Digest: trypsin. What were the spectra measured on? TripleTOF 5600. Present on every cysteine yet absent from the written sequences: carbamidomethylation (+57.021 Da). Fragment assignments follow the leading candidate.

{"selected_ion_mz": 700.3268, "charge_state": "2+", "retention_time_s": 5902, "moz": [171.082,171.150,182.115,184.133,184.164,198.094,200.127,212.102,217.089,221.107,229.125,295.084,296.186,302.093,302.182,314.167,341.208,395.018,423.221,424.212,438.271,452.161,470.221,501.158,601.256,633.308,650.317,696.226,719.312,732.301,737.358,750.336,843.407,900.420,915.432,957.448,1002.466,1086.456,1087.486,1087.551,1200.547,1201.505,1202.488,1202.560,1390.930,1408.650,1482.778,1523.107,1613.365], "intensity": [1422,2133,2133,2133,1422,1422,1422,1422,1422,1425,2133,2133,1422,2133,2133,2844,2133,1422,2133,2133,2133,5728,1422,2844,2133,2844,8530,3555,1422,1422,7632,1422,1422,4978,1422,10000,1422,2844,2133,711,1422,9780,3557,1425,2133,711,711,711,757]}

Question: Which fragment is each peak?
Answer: {"y6": 650.317, "y7 +S": 737.358, "y8 +Y": 900.420, "y9 +G": 957.448, "y11 +DE": 1201.505, "y11^2+": 601.256, "b3 +VVD": 314.167, "b7": 750.336, "y6-NH3": 633.308, "y9-H2O^2+": 470.221, "a2": 171.150}

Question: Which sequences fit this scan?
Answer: VVDEGYSPSYGAR, probability 99%

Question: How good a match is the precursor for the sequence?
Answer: We calculate m/z 700.3281, so the error is -1.8 ppm.